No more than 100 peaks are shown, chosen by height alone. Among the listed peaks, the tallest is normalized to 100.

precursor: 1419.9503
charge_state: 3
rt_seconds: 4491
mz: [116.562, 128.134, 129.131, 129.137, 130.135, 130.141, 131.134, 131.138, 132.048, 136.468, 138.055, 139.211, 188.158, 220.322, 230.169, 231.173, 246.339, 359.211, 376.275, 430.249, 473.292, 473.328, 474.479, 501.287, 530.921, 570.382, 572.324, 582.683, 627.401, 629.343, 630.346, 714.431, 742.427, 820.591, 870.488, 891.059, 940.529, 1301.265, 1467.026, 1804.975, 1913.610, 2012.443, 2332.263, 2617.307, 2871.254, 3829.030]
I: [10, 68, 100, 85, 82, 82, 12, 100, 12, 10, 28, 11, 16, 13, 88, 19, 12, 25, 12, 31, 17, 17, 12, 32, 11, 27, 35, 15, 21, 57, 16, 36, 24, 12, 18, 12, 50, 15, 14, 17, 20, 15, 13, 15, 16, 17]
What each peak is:
- y1, 376.275
- y2, 473.328
- y3, 570.382
- y4, 627.401
- y5, 714.431
- y7, 940.529
- b1, 359.211
- b2, 430.249
- b3, 501.287
- b4, 572.324
- b5, 629.343
- b6, 742.427
- b7, 870.488
- a3, 473.292
- cleaved tag, 230.169
- tag reporter, 128.134
- tag reporter, 129.131
- tag reporter, 129.137
- tag reporter, 130.135
- tag reporter, 130.141
- tag reporter, 131.134
- tag reporter, 131.138
- cleaved tag iso1, 231.173
- b5 iso1, 630.346
Shortlist: {"[TMT6plex]-EAAAGIQWS[Phospho]EEET[Phospho]EDEEEEK[TMT6plex]EVT[Phospho]PESGPPK[TMT6plex]": 0.75, "none of these": 0.25}

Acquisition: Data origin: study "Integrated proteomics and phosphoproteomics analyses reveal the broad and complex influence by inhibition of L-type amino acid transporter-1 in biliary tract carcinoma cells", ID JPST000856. Derived from Homo sapiens. Sample conditions: strain: KKU-100; material: biliary tract cancer cells; extract: IMAC phosphopeptide enrichment. Proteins were subjected to digestion with trypsin. Instrument: Q Exactive.